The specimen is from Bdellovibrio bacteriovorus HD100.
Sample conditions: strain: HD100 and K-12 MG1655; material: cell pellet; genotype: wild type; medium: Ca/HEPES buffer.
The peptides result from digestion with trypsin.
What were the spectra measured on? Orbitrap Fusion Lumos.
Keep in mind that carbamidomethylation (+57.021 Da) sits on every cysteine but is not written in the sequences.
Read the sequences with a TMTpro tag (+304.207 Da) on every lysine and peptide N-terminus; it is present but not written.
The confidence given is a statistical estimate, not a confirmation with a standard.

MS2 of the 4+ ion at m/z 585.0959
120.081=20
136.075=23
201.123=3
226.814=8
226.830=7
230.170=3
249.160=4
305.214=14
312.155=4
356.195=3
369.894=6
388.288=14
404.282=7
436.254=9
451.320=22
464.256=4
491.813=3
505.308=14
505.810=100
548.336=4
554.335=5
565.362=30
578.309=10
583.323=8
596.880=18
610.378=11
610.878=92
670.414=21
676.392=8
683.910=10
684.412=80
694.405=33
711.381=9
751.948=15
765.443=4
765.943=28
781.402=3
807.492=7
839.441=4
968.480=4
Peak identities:
ion	m/z
y1	451.320
y2	565.362
y3	694.405
y4	807.492
b3	578.309
b4^2	505.810
b5^2	554.335
b6^2	610.878
b7^2	684.412
b8^2	765.943
y2-17	548.336
y3-18	676.392
imm. F	120.081
imm. Y	136.075
cleaved tag	305.214
Proposed sequence: GTDKPLFYIENK
Est. probability: 0.99
Formula: C90[13C]21H176N18[15N]6O29
Calculated monoisotopic mass: 2336.3562 Da
Intensity explained: 71%
Backbone bonds with an ion: 9 of 11
Source protein: Putative N-acetylglucosaminyltransferase (Bd1672, Q6MMG0)
Residues: 40-51
Protein's organism: Bdellovibrio bacteriovorus
Residues whose order the peaks leave open: G1-D3